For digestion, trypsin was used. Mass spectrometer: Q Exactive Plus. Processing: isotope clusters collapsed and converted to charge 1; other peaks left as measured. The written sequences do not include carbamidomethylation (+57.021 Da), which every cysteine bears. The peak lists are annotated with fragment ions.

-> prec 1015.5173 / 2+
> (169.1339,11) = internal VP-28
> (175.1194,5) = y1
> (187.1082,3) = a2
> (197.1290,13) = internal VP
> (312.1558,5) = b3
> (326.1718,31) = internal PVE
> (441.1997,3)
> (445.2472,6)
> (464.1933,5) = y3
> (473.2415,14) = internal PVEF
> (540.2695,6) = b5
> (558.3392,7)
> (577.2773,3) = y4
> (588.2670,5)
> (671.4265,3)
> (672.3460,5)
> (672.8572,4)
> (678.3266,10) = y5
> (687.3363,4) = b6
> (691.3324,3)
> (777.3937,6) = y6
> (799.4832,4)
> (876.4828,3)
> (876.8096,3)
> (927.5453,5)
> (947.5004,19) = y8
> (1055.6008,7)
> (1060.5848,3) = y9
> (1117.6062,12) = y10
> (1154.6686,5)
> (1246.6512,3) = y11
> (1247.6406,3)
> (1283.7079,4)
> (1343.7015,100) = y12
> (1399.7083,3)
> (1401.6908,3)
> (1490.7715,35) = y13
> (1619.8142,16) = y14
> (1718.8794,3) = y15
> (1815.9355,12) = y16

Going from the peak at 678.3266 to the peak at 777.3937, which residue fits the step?
The two peaks differ by 99.0671; this matches valine (V), residue mass 99.0684.

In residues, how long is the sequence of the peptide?
Number of residues: 18.

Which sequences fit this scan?
DVPVEFPEGLGLVTICER
How sure: near certain, 99%